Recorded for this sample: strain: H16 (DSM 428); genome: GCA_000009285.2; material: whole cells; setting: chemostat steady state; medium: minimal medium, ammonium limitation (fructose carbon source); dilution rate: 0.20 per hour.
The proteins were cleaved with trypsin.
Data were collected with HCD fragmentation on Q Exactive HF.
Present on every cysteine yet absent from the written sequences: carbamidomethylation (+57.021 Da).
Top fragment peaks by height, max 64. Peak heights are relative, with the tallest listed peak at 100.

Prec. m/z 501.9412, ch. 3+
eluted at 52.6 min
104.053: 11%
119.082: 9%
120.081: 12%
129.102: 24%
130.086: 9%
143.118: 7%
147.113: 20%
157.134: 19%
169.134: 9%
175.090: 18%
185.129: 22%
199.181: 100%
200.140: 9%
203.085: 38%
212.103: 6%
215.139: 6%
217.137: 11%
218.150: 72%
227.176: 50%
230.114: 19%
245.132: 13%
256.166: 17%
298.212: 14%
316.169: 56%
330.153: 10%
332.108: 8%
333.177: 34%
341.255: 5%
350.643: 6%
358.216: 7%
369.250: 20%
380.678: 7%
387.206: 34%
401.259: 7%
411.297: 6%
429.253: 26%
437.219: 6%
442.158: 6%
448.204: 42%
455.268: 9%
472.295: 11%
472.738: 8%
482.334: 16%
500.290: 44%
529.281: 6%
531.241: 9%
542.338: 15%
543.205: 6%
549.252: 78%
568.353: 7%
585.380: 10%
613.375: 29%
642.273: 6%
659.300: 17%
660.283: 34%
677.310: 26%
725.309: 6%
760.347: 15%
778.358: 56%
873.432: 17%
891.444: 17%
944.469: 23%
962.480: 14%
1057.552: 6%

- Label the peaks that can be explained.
  Imm-M at 104.053, y1-18 at 129.102, y1-17 at 130.086, y1 at 147.113, int. AL-28 at 157.134, int. MA-28 at 175.090, int. AL at 185.129, a2 at 199.181, y2-18 at 200.140, int. MA at 203.085, int. TQ-18 at 212.103, int. LT at 215.139, int. LM-28 at 217.137, y2 at 218.150, b2 at 227.176, int. TQ at 230.114, int. LM at 245.132, int. ALA at 256.166, int. LAL at 298.212, int. LMA at 316.169, y6-18(2+) at 330.153, int. TN[Deamidated]D at 332.108, y3 at 333.177, b3 at 358.216, int. ALAL at 369.250, y7-18(2+) at 380.678, int. MALA at 387.206, a4 at 401.259, b4 at 429.253, y8-18(2+) at 437.219, y4 at 448.204, y9-18(2+) at 472.738, y10-18(2+) at 529.281, y5-18 at 531.241, b5 at 542.338, y5 at 549.252, a6 at 585.380, b6 at 613.375, y6-18 at 659.300, y6-17 at 660.283, y6 at 677.310, y7-18 at 760.347, y7 at 778.358, y8-18 at 873.432, y8 at 891.444, y9-18 at 944.469, y9 at 962.480, y10-18 at 1057.552

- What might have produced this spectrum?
    ILMALALTQTN[Deamidated]DAK, 99%